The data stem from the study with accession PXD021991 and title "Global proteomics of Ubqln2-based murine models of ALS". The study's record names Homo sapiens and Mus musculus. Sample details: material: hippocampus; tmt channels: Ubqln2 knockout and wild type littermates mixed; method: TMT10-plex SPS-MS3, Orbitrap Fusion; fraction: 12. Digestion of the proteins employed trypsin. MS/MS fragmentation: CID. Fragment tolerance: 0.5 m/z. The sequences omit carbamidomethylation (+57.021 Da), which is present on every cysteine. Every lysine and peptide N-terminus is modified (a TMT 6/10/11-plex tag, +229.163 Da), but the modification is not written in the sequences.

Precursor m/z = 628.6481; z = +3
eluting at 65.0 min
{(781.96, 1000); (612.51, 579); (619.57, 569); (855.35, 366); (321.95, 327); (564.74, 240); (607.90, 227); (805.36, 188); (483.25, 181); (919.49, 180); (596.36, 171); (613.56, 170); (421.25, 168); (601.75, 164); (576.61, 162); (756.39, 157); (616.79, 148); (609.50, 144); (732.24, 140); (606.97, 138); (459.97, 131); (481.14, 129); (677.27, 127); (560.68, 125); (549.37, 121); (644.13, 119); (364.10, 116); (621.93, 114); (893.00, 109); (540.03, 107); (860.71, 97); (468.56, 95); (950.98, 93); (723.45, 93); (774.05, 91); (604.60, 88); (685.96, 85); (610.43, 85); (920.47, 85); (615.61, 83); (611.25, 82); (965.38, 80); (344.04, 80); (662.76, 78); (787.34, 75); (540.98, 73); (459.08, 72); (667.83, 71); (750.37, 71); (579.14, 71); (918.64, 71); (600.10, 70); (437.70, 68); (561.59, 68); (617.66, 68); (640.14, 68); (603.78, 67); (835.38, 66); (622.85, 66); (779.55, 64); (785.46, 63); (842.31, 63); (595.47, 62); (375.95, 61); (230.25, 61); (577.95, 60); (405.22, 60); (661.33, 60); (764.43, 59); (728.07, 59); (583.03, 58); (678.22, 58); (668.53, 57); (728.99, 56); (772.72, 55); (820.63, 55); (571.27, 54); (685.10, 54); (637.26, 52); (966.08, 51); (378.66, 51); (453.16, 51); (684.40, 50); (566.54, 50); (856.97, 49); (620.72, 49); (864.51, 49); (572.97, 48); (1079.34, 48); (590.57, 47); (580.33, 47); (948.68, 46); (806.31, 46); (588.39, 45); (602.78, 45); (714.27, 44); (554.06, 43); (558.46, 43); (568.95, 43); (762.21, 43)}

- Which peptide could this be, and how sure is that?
  * QTPEAYCQQQVFR | confident, 99%

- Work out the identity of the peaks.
  y2 (321.95), y3 (421.25), y7²⁺ (483.25), y4 (549.37), y8²⁺ (564.74), b8²⁺ (604.60), y5 (677.27), y5 iso1 (678.22), b10-H2O²⁺ (723.45), b10²⁺ (732.24), b5 (756.39), b11²⁺ (781.96), y6 (805.36), y6 iso1 (806.31), b12²⁺ (855.35), b6 (919.49), b6 iso1 (920.47), y7 (965.38), b7 (1079.34)

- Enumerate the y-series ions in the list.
  y2, y3, y4, y5, y6, y7 and y8.

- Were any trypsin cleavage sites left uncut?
  None present.

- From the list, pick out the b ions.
  b5, b6, b7, b8, b10, b11 and b12.